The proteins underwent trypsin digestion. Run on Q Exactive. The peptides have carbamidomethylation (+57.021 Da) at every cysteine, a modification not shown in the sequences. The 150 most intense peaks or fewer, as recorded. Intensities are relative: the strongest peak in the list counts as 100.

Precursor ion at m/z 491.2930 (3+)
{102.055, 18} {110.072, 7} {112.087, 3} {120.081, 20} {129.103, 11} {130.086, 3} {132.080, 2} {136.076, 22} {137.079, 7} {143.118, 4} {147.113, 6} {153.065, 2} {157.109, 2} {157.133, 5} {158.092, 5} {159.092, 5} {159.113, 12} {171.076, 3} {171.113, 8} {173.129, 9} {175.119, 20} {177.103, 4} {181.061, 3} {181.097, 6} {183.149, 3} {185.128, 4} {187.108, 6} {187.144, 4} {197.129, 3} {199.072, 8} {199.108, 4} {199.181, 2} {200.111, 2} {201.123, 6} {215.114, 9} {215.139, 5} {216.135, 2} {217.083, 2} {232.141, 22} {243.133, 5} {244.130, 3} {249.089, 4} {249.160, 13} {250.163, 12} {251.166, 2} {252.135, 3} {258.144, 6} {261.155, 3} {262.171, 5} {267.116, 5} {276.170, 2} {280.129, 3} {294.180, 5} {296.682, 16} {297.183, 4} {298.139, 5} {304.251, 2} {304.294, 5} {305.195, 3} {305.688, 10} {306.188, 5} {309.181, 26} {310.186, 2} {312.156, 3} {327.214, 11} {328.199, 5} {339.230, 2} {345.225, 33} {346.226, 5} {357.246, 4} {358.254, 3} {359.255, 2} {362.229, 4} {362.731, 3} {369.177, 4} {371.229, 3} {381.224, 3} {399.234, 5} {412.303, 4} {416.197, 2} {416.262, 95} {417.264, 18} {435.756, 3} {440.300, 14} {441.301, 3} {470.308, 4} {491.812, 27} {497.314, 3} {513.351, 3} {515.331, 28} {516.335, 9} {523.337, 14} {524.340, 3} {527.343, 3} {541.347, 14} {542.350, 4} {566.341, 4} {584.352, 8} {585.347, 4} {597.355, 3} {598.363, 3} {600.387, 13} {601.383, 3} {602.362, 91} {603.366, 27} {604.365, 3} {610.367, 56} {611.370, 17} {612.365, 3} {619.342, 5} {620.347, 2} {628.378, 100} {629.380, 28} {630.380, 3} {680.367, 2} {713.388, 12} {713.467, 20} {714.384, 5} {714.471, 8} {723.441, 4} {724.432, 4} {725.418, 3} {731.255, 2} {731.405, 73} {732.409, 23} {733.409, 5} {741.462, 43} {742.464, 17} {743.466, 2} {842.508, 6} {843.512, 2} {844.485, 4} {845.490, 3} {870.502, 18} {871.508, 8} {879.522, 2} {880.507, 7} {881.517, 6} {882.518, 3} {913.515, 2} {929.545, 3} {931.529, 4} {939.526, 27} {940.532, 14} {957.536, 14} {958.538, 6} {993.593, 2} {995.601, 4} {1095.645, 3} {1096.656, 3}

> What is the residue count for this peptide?
Residue count: 14.

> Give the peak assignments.
175.119 -> y1 +R, 232.141 -> y2 +G, 345.225 -> y3 +L, 416.262 -> y4 +A, 515.331 -> y5 +V, 602.362 -> y6 +S, 731.405 -> y7 +E, 844.485 -> y8 +I, 931.529 -> y9 +S, 327.214 -> b3 +RVA, 440.300 -> b4 +L, 541.347 -> b5 +T, 628.378 -> b6 +S, 741.462 -> b7 +I, 870.502 -> b8 +E, 435.756 -> b8^2, 957.536 -> b9 +S, 157.109 -> y1-18, 158.092 -> y1-17, 215.114 -> y2-17, 328.199 -> y3-17, 399.234 -> y4-17, 584.352 -> y6-18, 713.388 -> y7-18, 913.515 -> y9-18, 120.081 -> b2-17^2, 523.337 -> b5-18, 262.171 -> b5-18^2, 610.367 -> b6-18, 305.688 -> b6-18^2, 724.432 -> b7-17, 362.229 -> b7-18^2, 939.526 -> b9-18, 412.303 -> a4, 513.351 -> a5, 600.387 -> a6, 713.467 -> a7, 842.508 -> a8, 929.545 -> a9, 143.118 -> int(VA-28), 157.133 -> int(AL-28), 159.113 -> int(SV-28), 171.113 -> int(VA), 173.129 -> int(SI-28), 185.128 -> int(AL), 187.108 -> int(SV), 187.144 -> int(LT-28), 197.129 -> int(LT-18), 199.072 -> int(ES-18), 201.123 -> int(SI), 215.139 -> int(LT), 217.083 -> int(ES), 243.133 -> int(IE), 258.144 -> int(SVA), 371.229 -> int(SVAL), 102.055 -> immonium E, 112.087 -> immonium R-17, 306.188 -> b6-18^2 M+1, 346.226 -> y3 M+1, 362.731 -> b7-18^2 M+1, 417.264 -> y4 M+1, 441.301 -> b4 M+1, 516.335 -> y5 M+1, 524.340 -> b5-18 M+1, 542.350 -> b5 M+1, 603.366 -> y6 M+1, 604.365 -> y6 M+2, 611.370 -> b6-18 M+1, 629.380 -> b6 M+1, 630.380 -> b6 M+2, 714.471 -> a7 M+1, 732.409 -> y7 M+1, 733.409 -> y7 M+2, 742.464 -> b7 M+1, 743.466 -> b7 M+2, 843.512 -> a8 M+1, 845.490 -> y8 M+1, 871.508 -> b8 M+1, 940.532 -> b9-18 M+1, 958.538 -> b9 M+1

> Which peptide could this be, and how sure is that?
RVALTSIESVALGR
Est. probability: 0.99

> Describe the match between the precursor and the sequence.
m/z (calc) = 491.2912; error = +3.6 ppm.